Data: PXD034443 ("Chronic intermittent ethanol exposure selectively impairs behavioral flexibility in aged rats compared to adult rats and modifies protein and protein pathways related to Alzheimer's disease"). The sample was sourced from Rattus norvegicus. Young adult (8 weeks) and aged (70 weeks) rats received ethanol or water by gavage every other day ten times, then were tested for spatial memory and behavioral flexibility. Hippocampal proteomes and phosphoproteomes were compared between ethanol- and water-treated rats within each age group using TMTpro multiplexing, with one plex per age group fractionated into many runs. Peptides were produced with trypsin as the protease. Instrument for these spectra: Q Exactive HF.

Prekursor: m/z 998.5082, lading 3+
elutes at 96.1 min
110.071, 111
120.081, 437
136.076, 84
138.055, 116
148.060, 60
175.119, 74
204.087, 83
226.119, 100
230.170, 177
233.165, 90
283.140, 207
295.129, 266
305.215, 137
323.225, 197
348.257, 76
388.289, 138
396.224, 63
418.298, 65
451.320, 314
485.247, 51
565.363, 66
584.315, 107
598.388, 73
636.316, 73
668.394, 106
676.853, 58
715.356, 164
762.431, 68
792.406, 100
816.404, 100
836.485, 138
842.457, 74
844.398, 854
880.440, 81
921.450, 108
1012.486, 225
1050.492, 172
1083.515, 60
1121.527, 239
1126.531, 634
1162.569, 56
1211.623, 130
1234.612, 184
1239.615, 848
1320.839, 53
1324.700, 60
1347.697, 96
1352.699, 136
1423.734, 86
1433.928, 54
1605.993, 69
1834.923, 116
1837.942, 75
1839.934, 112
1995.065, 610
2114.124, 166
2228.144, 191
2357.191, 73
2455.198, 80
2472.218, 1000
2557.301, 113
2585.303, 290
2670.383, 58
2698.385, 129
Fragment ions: 148.06: y1+ | 295.13: y2+ | 485.25: b5+ | 584.32: b6+ | 715.36: b7+ | 844.40: b8+ | 1012.49: b10+ | 1126.53: b11+ | 1239.62: b12+ | 1352.70: b13+ | 676.85: b13++ | 1423.73: b14+ | 2114.12: b17+ | 2455.20: b20-H2O+ | 816.40: a8+ | 1211.62: a12+ | 1324.70: a13+ | 283.14: internal-PAN | 396.22: internal-PANL | 762.43: internal-AEEK(+304.21) | 792.41: internal-K(+304.21)DED | 120.08: immonium F | 305.22: tag ion
Best candidate: RAAGEVMEPANLLAEEK(+304.21)DEDLLFE (firm)
Molecular formula: C124[13C]7H210N30[15N]2O45S
Monoisotopic mass: 2992.5024 Da
Cleavages seen: 12 of 23
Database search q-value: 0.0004
Organism: Rattus norvegicus
Precursor neutral mass: 2992.503 Da